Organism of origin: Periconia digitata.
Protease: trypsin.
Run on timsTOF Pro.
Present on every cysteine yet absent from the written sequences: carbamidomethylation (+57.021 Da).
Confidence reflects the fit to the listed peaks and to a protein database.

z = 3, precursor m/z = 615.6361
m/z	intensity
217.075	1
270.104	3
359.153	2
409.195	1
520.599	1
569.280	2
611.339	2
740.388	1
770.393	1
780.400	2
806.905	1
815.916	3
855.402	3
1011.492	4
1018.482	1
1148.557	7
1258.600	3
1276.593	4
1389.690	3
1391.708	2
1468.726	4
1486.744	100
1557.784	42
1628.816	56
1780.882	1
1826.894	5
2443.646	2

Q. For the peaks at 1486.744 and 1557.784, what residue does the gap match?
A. gap=71.040; residue=alanine (A); residue mass=71.037

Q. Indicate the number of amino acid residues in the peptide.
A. Its length is 17 residues.

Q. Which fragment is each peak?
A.
611.339 y5
855.402 y7 +DE
1011.492 y9 +GV
1148.557 y10 +H
1389.690 y12 +LQ
1486.744 y13 +P
1557.784 y14 +A
1628.816 y15 +A
359.153 b4
1258.600 y11-H2O
1468.726 y13-H2O
770.393 y14-H2O^2
270.104 b3-H2O
409.195 b8-NH3^2

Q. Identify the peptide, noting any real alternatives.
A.
* DTAAPLQHGVDESYTLK | 0.99

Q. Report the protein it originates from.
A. Beta-hexosaminidase (PDIGIT_LOCUS11909, A0A9W4UMM9), residues 123 to 139.

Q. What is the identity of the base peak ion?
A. m/z 1486.744 is assigned as y13, that is, the last 13 residues (PLQHGVDESYTLK), charge 1+.

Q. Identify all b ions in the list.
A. b4.